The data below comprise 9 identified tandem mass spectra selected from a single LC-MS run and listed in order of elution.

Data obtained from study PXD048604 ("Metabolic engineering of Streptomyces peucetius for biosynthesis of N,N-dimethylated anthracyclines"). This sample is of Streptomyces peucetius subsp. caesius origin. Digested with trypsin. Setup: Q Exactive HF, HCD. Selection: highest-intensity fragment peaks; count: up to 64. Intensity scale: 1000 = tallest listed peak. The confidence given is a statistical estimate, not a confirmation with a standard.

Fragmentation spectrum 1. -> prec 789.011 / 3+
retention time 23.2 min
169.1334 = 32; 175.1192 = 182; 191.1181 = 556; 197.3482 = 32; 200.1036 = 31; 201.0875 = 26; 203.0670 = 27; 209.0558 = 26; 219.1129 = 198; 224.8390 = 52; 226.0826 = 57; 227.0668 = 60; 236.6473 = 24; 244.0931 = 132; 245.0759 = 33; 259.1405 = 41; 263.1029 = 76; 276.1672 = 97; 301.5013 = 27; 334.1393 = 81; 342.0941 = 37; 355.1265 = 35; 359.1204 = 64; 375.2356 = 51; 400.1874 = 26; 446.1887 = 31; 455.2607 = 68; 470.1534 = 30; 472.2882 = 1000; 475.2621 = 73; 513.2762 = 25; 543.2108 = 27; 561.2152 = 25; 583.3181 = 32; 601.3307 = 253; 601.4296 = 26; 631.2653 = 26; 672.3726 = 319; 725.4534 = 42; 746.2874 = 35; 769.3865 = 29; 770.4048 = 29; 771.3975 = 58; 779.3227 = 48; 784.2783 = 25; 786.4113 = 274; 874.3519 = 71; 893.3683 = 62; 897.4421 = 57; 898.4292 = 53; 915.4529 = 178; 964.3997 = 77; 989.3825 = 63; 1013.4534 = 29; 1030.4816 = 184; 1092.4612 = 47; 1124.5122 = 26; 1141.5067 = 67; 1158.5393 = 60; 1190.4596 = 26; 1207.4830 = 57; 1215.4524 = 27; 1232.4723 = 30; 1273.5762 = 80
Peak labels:
y1: 175.1192
a2: 191.1181
AQ internal: 200.1036
AE internal: 201.0875
DS internal: 203.0670
b2: 219.1129
DE-H2O internal: 227.0668
y4++: 236.6473
QD internal: 244.0931
DE internal: 245.0759
y2-NH3: 259.1405
FD internal: 263.1029
y2: 276.1672
b3: 334.1393
DQD internal: 359.1204
y3: 375.2356
DSDK internal: 446.1887
y4-NH3: 455.2607
y4: 472.2882
y5-H2O: 583.3181
y5: 601.3307
y6: 672.3726
y7-NH3: 769.3865
b7: 779.3227
y7: 786.4113
b8: 893.3683
y8-H2O: 897.4421
y8-NH3: 898.4292
y8: 915.4529
b9: 964.3997
y9-NH3: 1013.4534
y9: 1030.4816
b10: 1092.4612
y10-NH3: 1141.5067
y10: 1158.5393
b11-NH3: 1190.4596
b11: 1207.4830
y11: 1273.5762
Hits:
1. AFDSDKDNAQDQDENAEPVTR [very strong]
Calculated mass: 2364.0102 Da; Share of listed intensity explained: 83%; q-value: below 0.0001; Neutral mass: 2364.011 Da

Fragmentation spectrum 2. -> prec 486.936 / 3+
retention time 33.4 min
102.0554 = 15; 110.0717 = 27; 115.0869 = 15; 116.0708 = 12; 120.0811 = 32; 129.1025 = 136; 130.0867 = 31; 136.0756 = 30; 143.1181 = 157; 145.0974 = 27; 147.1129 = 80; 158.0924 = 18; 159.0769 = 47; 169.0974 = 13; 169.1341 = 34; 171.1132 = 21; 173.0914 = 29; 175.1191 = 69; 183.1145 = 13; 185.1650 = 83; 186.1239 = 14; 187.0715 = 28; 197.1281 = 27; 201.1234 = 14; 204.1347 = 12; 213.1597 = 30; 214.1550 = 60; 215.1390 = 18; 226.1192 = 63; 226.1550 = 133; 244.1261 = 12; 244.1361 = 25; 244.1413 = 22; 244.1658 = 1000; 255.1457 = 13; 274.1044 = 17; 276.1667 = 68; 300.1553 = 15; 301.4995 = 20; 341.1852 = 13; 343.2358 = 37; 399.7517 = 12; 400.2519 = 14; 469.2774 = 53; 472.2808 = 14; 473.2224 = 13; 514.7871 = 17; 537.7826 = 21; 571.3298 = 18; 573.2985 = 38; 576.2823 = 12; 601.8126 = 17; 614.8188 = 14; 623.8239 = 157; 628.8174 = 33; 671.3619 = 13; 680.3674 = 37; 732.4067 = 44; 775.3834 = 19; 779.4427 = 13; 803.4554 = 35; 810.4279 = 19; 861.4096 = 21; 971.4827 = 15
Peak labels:
imm E: 102.0554
y1-NH3: 158.0924
y1: 175.1191
a2: 185.1650
b2: 213.1597
y2: 276.1667
y9++: 537.7826
y10++: 573.2985
y11-H2O++: 614.8188
y11++: 623.8239
y12-H2O++: 671.3619
y12++: 680.3674
Hits:
1. VLTAAALEREETR [very strong]
Calculated mass: 1457.7838 Da; Share of listed intensity explained: 18%; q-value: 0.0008; Source protein: L-aspartate oxidase (OGH68_20535, A0ABY6IA87); Location: 503-515; Neutral mass: 1457.786 Da

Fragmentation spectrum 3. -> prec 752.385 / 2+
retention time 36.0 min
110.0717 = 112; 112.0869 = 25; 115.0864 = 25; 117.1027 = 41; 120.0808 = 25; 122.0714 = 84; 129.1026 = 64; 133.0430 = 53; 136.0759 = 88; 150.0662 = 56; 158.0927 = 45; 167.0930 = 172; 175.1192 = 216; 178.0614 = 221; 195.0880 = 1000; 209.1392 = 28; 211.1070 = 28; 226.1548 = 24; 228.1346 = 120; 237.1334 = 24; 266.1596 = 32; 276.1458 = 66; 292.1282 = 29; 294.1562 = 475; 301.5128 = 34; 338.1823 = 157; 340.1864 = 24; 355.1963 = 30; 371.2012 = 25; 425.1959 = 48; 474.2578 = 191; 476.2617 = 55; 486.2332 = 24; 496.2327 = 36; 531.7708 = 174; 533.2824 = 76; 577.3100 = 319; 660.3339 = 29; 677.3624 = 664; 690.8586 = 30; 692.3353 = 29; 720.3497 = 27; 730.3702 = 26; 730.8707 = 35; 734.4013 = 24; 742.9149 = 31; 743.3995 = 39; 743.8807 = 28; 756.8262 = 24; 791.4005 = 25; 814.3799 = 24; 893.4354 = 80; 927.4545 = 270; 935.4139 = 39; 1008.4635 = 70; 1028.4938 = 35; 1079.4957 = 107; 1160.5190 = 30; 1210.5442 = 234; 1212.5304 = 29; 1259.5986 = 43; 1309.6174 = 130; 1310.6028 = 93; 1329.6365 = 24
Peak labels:
imm R-NH3: 112.0869
imm F: 120.0808
y1-NH3: 158.0927
y1: 175.1192
b2-NH3: 211.1070
b2: 228.1346
y8++: 474.2578
y4: 476.2617
y9++: 531.7708
y7: 791.4005
b9: 1028.4938
y11-NH3: 1259.5986
b12: 1329.6365
Hits:
1. VQVDDRTDVPFGR [very strong]
Calculated mass: 1502.7478 Da; Share of listed intensity explained: 16%; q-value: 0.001; Neutral mass: 1502.755 Da
Probable second peptide in the scan: GHVMADTDPLEYR (2+), giving b2 195.0880, b3 294.1562, y2 338.1823, b4 425.1959, b5 496.2327, y5 677.3624, y7 893.4354, y8 1008.4635, y9 1079.4957, y10 1210.5442, y11 1309.6174

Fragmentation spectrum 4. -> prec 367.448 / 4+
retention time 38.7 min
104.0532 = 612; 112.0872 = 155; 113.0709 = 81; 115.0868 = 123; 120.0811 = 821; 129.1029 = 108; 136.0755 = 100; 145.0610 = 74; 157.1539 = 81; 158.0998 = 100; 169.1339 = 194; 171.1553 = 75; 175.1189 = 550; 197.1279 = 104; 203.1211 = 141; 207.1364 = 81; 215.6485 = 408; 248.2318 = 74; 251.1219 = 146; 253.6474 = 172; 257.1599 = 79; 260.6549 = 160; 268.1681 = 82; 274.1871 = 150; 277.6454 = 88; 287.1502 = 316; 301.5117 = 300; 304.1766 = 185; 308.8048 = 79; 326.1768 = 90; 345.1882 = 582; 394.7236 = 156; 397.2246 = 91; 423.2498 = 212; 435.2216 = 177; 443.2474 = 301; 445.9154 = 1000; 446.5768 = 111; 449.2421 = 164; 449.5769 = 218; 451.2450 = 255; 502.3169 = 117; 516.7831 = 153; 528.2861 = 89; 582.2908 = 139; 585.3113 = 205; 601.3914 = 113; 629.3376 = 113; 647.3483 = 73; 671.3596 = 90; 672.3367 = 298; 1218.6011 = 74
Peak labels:
imm M: 104.0532
imm R-NH3: 112.0872
imm F: 120.0811
SG internal: 145.0610
PV-CO internal: 169.1339
y1: 175.1189
PV internal: 197.1279
y3-NH3++: 207.1364
y3++: 215.6485
a2: 251.1219
y2-NH3: 257.1599
y2: 274.1871
FR internal: 304.1766
y6++: 345.1882
y7++: 394.7236
b3: 435.2216
y8++: 443.2474
y11+++: 445.9154
FRF internal: 451.2450
y9++: 516.7831
y4-NH3: 528.2861
b4: 582.2908
y5-NH3: 585.3113
y6-H2O: 671.3596
y6-NH3: 672.3367
Hits:
1. MFRFPVSGDRVR [very strong]
Calculated mass: 1465.7612 Da; Share of listed intensity explained: 67%; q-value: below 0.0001; Source protein: DUF6421 family protein (OGH68_04270, A0ABY6I411); Location: 316-327; Neutral mass: 1465.763 Da

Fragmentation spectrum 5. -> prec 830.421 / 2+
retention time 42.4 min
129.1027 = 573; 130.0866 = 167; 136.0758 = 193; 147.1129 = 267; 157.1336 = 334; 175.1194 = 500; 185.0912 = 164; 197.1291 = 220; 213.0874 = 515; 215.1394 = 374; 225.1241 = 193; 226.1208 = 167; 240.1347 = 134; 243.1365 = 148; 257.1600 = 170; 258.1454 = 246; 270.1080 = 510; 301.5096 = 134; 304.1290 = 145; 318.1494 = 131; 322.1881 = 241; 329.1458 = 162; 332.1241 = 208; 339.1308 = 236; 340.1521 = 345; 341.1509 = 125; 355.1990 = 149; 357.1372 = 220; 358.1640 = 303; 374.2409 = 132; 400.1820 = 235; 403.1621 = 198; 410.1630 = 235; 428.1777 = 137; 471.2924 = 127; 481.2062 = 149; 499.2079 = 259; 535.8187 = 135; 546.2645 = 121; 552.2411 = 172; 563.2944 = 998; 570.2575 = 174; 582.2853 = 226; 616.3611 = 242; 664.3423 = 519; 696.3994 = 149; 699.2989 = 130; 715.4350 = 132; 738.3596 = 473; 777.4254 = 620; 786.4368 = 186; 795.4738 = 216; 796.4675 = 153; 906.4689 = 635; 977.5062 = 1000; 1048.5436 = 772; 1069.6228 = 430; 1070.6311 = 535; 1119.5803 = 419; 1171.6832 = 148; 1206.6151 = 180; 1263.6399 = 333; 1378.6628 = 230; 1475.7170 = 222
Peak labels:
imm Y: 136.0758
a2: 157.1336
y1: 175.1194
PD-CO internal: 185.0912
LT-H2O internal: 197.1291
PD internal: 213.0874
LT internal: 215.1394
EL-H2O internal: 225.1241
PGA internal: 226.1208
EL internal: 243.1365
PDG internal: 270.1080
PDGSA internal: 428.1777
y5-NH3: 546.2645
y5: 563.2944
y6: 664.3423
y15++: 738.3596
y7: 777.4254
y8: 906.4689
y9: 977.5062
y10: 1048.5436
y11: 1119.5803
y12: 1206.6151
y13: 1263.6399
y14: 1378.6628
y15: 1475.7170
Hits:
1. ALPDGSAAAELTPGAYR [very strong]
Calculated mass: 1658.8264 Da; Share of listed intensity explained: 55%; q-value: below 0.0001; Source protein: ABC transporter ATP-binding protein (OGH68_08335, A0ABY6I3D5); Location: 244-260; Neutral mass: 1658.827 Da

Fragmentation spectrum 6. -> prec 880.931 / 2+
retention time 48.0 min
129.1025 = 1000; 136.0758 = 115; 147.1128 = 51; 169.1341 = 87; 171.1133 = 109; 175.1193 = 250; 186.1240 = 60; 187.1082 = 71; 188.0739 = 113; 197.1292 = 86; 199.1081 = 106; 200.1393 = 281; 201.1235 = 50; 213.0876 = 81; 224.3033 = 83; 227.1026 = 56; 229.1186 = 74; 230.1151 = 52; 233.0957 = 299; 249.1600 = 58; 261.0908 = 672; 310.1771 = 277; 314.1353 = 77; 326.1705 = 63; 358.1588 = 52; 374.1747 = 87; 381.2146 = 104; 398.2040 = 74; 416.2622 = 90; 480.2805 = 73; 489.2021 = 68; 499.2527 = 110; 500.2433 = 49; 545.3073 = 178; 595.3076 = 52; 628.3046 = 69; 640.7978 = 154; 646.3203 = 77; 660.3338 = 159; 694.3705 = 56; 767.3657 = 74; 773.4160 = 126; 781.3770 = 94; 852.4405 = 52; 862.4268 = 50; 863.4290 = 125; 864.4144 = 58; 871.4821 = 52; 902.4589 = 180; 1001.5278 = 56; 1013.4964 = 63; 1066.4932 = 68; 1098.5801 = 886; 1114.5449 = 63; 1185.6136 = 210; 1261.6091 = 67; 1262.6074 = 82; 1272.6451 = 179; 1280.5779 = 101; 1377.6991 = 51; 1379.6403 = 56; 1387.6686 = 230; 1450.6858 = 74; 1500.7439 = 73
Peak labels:
PV-CO internal: 169.1341
y1: 175.1193
PV internal: 197.1292
ID-CO internal: 201.1235
ID internal: 229.1186
a2: 233.0957
b2: 261.0908
PVE internal: 326.1705
EID internal: 358.1588
b3: 374.1747
y3: 416.2622
b4: 489.2021
y4: 545.3073
y5: 660.3338
y6: 773.4160
y7: 902.4589
y8: 1001.5278
y9: 1098.5801
y10: 1185.6136
y11: 1272.6451
y12: 1387.6686
y13: 1500.7439
Hits:
1. MEIDSSPVEIDELQR [strong]
Calculated mass: 1759.8298 Da; Share of listed intensity explained: 48%; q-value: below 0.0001; Source protein: Chaperone protein ClpB (clpB, A0ABY6ILD4); Location: 405-419; Neutral mass: 1759.847 Da

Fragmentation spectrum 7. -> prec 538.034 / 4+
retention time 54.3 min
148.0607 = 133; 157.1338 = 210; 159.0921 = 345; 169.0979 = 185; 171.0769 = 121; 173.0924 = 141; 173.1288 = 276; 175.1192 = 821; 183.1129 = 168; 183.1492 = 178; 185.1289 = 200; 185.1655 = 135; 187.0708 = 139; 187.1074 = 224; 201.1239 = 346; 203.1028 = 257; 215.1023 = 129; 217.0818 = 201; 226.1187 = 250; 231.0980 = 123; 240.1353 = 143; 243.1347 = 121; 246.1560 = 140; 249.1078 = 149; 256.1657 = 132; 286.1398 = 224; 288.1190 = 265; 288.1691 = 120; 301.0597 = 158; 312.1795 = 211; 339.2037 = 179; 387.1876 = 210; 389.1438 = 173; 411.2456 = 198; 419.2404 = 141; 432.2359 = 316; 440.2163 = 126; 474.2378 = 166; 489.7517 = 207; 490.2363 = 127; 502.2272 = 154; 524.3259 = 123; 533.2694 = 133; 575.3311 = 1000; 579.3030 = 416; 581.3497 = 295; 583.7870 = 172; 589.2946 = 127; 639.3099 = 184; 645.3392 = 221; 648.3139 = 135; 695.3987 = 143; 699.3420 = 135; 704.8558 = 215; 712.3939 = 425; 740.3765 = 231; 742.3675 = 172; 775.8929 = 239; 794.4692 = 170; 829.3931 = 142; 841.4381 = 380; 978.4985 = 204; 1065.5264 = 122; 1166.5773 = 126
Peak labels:
a2: 173.1288
y1: 175.1192
b2-H2O: 183.1129
b2: 201.1239
LAA internal: 256.1657
ADV internal: 286.1398
TAD internal: 288.1190
y2: 312.1795
b4: 387.1876
y3: 411.2456
y8++: 489.7517
y4: 524.3259
y9++: 533.2694
y5: 581.3497
y10++: 583.7870
y11-H2O++: 639.3099
y11++: 648.3139
y12++: 704.8558
y6: 712.3939
y13++: 740.3765
y14++: 775.8929
y7: 841.4381
y8: 978.4985
y9: 1065.5264
y10: 1166.5773
Hits:
1. VTADVLAALETSHEMGLVHR [very strong]
Calculated mass: 2148.0997 Da; Share of listed intensity explained: 44%; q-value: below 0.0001; Source protein: non-specific serine/threonine protein kinase (OGH68_18945, A0ABY6IBL8); Location: 131-150; Neutral mass: 2148.107 Da
Probable second peptide in the scan: TDERWPSYFAWR (3+), giving b2 217.0818, y3 432.2359, b4 502.2272, y4 579.3030, y5 742.3675

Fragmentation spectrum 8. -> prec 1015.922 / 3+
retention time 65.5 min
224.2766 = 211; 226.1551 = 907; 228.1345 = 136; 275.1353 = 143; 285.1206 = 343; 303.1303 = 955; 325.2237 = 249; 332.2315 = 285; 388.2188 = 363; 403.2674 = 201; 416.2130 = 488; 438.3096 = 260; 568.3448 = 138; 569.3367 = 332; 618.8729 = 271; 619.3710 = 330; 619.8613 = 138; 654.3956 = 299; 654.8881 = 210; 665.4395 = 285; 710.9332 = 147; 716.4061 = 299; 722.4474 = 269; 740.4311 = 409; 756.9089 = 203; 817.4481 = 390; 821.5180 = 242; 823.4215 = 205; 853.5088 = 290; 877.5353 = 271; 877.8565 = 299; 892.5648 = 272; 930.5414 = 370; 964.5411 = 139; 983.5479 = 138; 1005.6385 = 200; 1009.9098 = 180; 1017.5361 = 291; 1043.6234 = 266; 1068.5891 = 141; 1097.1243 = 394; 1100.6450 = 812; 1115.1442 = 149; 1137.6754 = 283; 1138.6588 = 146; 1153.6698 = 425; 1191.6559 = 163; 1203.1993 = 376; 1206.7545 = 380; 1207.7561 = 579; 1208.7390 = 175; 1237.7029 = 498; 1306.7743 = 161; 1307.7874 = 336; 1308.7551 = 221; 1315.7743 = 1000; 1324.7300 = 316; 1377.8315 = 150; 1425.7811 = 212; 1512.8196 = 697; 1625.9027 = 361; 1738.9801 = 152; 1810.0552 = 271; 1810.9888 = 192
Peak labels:
PK internal: 226.1551
NL internal: 228.1345
a3: 275.1353
b3-H2O: 285.1206
b3: 303.1303
PKV internal: 325.2237
y3: 332.2315
a4: 388.2188
y4: 403.2674
b4: 416.2130
LPKV internal: 438.3096
b12++: 569.3367
b13++: 618.8729
b13++ iso1: 619.3710
b14++: 654.3956
b15++: 710.9332
y7: 716.4061
b7: 740.4311
y15++: 756.9089
y8: 817.4481
b8: 853.5088
y9: 930.5414
b20-H2O++: 964.5411
y20++: 983.5479
p-H2O+++: 1009.9098
y10: 1043.6234
y23++: 1097.1243
y11: 1100.6450
b23++: 1115.1442
b12: 1137.6754
y24++: 1153.6698
y25++: 1203.1993
y12: 1237.7029
y27-H2O++: 1306.7743
b14: 1307.7874
y27++: 1315.7743
y13: 1324.7300
y14: 1425.7811
y15: 1512.8196
y16: 1625.9027
y17: 1738.9801
Hits:
1. STNLPKVLGGLGVAIISTSHGLLTGQQAGKK [very strong]
Calculated mass: 3044.7346 Da; Share of listed intensity explained: 73%; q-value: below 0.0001; Neutral mass: 3044.744 Da

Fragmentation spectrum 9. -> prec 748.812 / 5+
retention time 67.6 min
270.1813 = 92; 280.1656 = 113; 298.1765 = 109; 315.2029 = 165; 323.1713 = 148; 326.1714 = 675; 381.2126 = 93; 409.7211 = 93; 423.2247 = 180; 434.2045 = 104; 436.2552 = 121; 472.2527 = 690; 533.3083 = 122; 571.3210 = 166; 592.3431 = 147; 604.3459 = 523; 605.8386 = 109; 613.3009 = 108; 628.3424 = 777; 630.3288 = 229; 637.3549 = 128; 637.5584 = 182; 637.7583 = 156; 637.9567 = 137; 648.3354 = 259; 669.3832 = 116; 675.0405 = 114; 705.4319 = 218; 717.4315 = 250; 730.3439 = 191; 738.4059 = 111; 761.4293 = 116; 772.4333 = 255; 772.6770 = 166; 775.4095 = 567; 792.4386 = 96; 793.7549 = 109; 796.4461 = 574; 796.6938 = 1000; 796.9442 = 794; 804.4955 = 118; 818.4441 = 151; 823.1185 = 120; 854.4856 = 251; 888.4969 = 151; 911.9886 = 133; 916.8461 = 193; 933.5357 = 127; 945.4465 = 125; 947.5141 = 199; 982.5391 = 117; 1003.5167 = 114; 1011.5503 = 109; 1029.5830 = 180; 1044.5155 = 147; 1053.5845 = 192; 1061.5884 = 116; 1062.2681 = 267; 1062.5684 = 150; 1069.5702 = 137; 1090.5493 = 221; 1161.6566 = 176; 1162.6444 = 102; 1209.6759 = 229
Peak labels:
y3-NH3: 298.1765
y3: 315.2029
y5: 533.3083
y6: 604.3459
y13++: 669.3832
y7: 717.4315
y23+++: 793.7549
y8: 854.4856
y18++: 911.9886
y19++: 947.5141
y9: 982.5391
y20++: 1011.5503
y10: 1053.5845
y31+++: 1061.5884
y12: 1209.6759
Hits:
1. TMPDLPPQIGVLVELDKADADLAKGVAQHIAAFAPK [strong]
Calculated mass: 3739.0019 Da; Share of listed intensity explained: 19%; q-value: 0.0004; Neutral mass: 3739.024 Da
Probable second peptide in the scan: TFANPVPSMVISDLFGVPAER (3+), giving b4 434.2045, y4 472.2527, y5 571.3210, y6 628.3424, y7 775.4095, y8 888.4969, b9 945.4465, y9 1003.5167, b10 1044.5155, y10 1090.5493